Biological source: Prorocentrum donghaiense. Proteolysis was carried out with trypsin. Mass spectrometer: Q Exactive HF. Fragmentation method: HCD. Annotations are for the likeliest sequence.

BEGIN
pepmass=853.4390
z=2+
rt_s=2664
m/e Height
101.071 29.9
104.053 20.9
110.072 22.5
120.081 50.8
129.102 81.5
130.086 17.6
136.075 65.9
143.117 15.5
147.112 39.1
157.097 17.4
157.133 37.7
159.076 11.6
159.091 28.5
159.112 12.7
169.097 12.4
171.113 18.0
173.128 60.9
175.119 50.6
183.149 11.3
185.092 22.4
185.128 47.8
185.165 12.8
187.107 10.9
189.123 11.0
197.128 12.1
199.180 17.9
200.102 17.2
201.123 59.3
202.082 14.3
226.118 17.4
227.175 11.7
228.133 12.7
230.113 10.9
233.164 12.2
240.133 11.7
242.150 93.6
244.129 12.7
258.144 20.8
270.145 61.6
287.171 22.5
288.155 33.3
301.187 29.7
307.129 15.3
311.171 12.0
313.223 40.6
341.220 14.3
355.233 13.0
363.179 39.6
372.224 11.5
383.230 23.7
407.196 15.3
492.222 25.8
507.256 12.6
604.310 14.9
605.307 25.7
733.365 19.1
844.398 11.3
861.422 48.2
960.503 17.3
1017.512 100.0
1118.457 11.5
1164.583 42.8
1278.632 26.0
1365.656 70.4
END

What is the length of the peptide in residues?
16 residues.

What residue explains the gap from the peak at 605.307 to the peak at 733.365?
The two peaks differ by 128.058; this matches glutamine (Q), residue mass 128.059.

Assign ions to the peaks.
y_1 (175.119) | y_3 (363.179) | y_4 (492.222) | y_5 (605.307) | y_6 (733.365) | y_7 (861.422) | y_9 (1017.512) | y_10 (1164.583) | y_11 (1278.632) | y_12 (1365.656) | b_2 (185.128) | b_3 (242.150) | b_4 (341.220) | y_7-NH3 (844.398) | a_2 (157.133) | a_4 (313.223) | internal GV-CO (129.102) | internal LG-CO (143.117) | internal GV (157.097) | internal VS-CO (159.112) | internal VS-H2O (169.097) | internal LG (171.113) | internal VS (187.107) | internal SN (202.082) | internal GVS-H2O (226.118) | internal VQ (228.133) | internal GVS (244.129) | imm Q (101.071) | imm M (104.053) | imm F (120.081)

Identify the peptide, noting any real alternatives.
ALGVSNFGVQQLEGMR [0.99]

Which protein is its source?
NADP-dependent oxidoreductase domain-containing protein (PCOR1329_LOCUS62398, A0ABN9VYL6, Prorocentrum cordatum), residues 472 to 487.

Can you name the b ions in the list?
b2, b3 and b4.

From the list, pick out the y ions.
y1, y3, y4, y5, y6, y7, y9, y10, y11 and y12.